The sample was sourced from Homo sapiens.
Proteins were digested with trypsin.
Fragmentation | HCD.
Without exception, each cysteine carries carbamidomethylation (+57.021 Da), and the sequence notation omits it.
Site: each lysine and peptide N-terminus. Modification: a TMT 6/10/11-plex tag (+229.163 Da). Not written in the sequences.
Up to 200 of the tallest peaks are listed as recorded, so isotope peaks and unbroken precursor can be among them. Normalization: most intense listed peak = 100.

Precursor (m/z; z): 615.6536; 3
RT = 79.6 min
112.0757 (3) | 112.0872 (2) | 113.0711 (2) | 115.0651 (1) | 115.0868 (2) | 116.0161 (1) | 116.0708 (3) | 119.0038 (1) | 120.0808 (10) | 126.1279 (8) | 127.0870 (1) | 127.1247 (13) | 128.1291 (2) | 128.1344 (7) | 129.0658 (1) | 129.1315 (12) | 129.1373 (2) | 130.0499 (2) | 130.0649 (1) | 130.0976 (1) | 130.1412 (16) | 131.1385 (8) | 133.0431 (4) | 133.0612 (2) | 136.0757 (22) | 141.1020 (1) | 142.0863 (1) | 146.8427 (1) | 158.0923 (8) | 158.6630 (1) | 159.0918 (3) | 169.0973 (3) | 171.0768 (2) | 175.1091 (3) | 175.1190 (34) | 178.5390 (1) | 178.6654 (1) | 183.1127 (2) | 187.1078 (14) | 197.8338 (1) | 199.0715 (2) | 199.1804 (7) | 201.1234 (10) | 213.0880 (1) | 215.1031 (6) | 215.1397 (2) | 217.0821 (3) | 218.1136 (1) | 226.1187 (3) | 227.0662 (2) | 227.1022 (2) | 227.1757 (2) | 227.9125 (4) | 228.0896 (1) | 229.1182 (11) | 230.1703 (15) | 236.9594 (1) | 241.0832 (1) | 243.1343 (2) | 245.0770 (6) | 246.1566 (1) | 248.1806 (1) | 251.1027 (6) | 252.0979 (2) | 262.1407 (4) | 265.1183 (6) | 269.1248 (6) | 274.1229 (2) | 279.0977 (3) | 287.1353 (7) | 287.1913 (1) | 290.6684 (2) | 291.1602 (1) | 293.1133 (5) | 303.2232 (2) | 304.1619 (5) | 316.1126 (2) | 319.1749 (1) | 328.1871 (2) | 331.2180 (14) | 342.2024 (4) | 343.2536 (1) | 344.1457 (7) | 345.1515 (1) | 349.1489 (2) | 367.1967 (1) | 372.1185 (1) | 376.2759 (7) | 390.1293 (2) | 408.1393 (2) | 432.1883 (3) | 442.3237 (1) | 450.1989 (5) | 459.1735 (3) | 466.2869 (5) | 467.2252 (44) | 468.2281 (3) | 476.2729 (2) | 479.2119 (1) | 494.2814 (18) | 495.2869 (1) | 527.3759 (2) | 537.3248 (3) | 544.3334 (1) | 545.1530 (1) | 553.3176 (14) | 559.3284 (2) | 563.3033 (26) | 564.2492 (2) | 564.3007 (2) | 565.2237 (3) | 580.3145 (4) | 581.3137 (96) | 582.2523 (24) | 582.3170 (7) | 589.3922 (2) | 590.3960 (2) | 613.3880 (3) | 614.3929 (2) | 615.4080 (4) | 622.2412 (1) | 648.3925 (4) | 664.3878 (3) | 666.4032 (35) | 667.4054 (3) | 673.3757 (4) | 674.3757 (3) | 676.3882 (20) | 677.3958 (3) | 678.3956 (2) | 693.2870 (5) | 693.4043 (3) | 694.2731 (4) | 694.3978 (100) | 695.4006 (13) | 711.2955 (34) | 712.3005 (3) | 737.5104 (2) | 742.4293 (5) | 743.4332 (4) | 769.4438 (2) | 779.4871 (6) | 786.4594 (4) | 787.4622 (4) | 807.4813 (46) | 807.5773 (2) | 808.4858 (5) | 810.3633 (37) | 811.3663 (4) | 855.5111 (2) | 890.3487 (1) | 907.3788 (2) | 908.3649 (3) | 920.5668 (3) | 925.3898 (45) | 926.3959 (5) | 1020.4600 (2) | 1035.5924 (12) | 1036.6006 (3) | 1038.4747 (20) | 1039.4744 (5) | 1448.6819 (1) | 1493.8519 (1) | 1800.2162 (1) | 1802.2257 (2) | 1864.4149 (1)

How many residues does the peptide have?
Residues: 13.

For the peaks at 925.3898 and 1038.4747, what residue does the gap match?
For a gap of 113.0849, the match is leucine or isoleucine (L/I), with residue mass 113.0841.

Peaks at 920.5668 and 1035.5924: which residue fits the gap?
The spacing of 115.0256 matches aspartate (D), whose residue mass is 115.0269.

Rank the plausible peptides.
1) TYSLLLDVEDYER: very high

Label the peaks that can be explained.
  694.3978 b4
  581.3137 b3
  807.4813 b5
  925.3898 y7
  467.2252 y3
  810.3633 y6
  666.4032 a4
  175.1190 y1
  711.2955 y5
  563.3033 b3-H2O
  582.2523 y4
  136.0757 immonium Y
  1038.4747 y8
  676.3882 b4-H2O
  494.2814 b2
  130.1412 tag reporter
  230.1703 cleaved tag
  331.2180 b1
  187.1078 int DV-CO
  553.3176 a3
  695.4006 b4 isotope
  127.1247 tag reporter
  1035.5924 b7
  129.1315 tag reporter
  229.1182 int LD
  201.1234 int SL
  131.1385 tag reporter
  126.1279 tag reporter
  158.0923 y1-NH3
  128.1344 tag reporter
  582.3170 b3 isotope
  199.1804 int LL-CO
  287.1353 y2-NH3
  344.1457 int DVE
  245.0770 int ED
  215.1031 int DV
  251.1027 int YS
  779.4871 a5
  265.1183 int YE-CO
  926.3959 y7 isotope
  466.2869 a2
  693.2870 y5-H2O
  450.1989 y3-NH3
  304.1619 y2
  808.4858 b5 isotope
  1039.4744 y8 isotope
  293.1133 int YE
  342.2024 int LLD
  694.2731 y5-NH3
  811.3663 y6 isotope
  712.3005 y5 isotope
  667.4054 a4 isotope
  565.2237 y4-NH3
  920.5668 b6
  459.1735 int DVED
  908.3649 y7-NH3
  677.3958 b4-H2O isotope
  1036.6006 b7 isotope
  279.0977 int DY
  217.0821 int ED-CO
  468.2281 y3 isotope
  303.2232 a1
  390.1293 int EDY-H2O
  183.1127 int SL-H2O
  112.0872 immonium R-NH3
  227.0662 int ED-H2O
  476.2729 b2-H2O
  227.1757 int LL
  328.1871 int LDV
  1020.4600 y8-H2O
  907.3788 y7-H2O
  678.3956 b4-H2O 2nd isotope
  128.1291 tag reporter
  129.1373 tag reporter
  408.1393 int EDY
  345.1515 int DVE isotope
  495.2869 b2 isotope

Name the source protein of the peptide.
Protein PAT1 homolog 1 (PATL1, Q86TB9), residues 529 to 541.

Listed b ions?
b1, b2, b3, b4, b5, b6 and b7.

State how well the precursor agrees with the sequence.
We calculate m/z 615.6542, so the error is -0.9 ppm.

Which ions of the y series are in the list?
y1, y2, y3, y4, y5, y6, y7 and y8.